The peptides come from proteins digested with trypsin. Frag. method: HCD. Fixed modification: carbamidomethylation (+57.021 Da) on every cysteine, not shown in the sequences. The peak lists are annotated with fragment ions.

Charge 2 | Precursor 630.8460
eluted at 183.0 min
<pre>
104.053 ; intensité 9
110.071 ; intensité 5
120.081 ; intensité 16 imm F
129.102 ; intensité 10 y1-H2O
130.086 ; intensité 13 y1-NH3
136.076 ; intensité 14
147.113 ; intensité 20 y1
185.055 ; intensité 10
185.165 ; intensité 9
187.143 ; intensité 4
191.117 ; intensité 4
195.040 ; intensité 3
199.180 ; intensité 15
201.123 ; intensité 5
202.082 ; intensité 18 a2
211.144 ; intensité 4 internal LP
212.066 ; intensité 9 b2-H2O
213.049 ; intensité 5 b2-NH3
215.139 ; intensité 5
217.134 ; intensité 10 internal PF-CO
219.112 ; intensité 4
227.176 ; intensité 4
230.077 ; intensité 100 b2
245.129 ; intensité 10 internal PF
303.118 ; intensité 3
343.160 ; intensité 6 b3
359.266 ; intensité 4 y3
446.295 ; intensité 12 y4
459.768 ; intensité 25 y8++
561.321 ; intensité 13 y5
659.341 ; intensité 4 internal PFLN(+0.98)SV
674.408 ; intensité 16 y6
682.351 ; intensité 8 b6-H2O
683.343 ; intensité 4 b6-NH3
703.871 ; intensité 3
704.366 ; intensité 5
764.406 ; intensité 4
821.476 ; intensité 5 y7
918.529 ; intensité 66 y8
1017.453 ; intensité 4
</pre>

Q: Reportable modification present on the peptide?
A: Yes. What should be reported: deamidation on N7.

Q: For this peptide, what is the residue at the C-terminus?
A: Residue: lysine (K).

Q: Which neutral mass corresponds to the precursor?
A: 1259.677 Da, where the mass equals 2 times (m/z − 1.00728).

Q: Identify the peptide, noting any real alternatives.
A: DNLPFLN(+0.98)SVLK (0.99)